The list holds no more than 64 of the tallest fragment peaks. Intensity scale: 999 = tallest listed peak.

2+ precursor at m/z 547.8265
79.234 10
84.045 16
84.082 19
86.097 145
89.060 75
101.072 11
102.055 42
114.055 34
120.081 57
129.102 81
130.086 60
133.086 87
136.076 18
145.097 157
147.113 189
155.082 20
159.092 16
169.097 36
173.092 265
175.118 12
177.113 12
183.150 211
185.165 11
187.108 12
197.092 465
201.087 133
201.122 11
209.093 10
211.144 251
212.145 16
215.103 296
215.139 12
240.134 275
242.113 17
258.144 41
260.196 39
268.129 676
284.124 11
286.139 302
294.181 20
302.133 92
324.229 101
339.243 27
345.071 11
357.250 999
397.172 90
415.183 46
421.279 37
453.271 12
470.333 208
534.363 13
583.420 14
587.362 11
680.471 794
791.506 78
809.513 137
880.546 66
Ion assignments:
mz,ion
147.11,y1+
260.20,y2+
357.25,y3+
470.33,y4+
583.42,y5+
680.47,y6+
809.51,y7+
880.55,y8+
114.06,b1+
215.10,b2+
286.14,b3+
415.18,b4+
129.10,y1-H2O+
130.09,y1-NH3+
791.51,y7-H2O+
197.09,b2-H2O+
268.13,b3-H2O+
397.17,b4-H2O+
187.11,a2+
258.14,a3+
145.10,TA-CO internal
155.08,TA-H2O internal
173.09,TA internal
183.15,PI-CO internal
201.09,AE internal
211.14,PI internal
284.12,TAE-H2O internal
302.13,TAE internal
324.23,PIL internal
421.28,PILP internal
453.27,EPIL internal
534.36,PILPI internal
84.05,Imm-E-H2O
84.08,Imm-K-NH3
86.10,Imm-L/I
102.06,Imm-E
Best match: [Acetyl]-ATAEPILPIK 99%
Mods: acetylation on the N-terminus; Calculated monoisotopic mass: 1093.6383 Da; Explained intensity: 89%; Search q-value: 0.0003; Residues whose order the peaks leave open: none

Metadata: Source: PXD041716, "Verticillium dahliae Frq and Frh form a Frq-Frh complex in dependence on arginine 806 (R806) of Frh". Source organism: Verticillium dahliae JR2. The sample: strain: JR2; material: mycelium; medium: simulated xylem medium; time: 2 days; extract: GFP pull-down eluate. Digestion enzyme: trypsin. Mass spectrometer used: Q Exactive HF. Note that fragments of known charge are reported as if singly charged.